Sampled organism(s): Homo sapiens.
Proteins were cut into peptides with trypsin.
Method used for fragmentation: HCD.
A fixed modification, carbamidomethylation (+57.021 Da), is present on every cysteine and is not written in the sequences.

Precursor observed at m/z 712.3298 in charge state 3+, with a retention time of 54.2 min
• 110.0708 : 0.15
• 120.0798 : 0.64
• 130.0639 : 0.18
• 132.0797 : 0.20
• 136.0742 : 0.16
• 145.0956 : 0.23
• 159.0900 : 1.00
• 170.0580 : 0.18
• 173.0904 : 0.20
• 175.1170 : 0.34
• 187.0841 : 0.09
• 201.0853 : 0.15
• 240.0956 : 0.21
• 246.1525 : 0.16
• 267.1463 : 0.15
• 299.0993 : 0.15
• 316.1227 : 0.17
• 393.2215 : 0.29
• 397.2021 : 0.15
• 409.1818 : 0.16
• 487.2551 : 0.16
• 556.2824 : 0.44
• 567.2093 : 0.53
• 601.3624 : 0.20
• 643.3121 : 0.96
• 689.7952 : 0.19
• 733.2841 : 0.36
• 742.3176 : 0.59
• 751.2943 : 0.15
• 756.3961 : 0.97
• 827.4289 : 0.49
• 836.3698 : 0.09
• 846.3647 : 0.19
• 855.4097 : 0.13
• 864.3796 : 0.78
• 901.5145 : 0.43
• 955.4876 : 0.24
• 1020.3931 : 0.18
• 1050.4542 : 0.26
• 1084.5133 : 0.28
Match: HGEQDPSLWEQALSYFAR with an M+1 precursor
Confidence in the match: very likely, 90%
Calculated monoisotopic mass: 2132.9916 Da
Intensity explained: 66%
Backbone bonds with an ion: 12 of 17
Protein match: Vacuolar protein sorting-associated protein 11 homolog (VPS11, Q9H270)
Species: Homo sapiens
Measured neutral mass: 2133.968 Da (M+1 peak)
Peak identities: 110.07 is immonium H, 120.08 is immonium F, 136.07 is immonium Y, 159.09 is immonium W, 175.12 is y1, 246.15 is y2, 393.22 is y3, 556.28 is y4, 567.21 is b5, 643.31 is y5, 689.80 is b12++, 733.28 is b7-H2O, 751.29 is b7, 756.40 is y6, 827.43 is y7, 846.36 is b8-H2O, 864.38 is b8, 955.49 is y8, 1050.45 is b9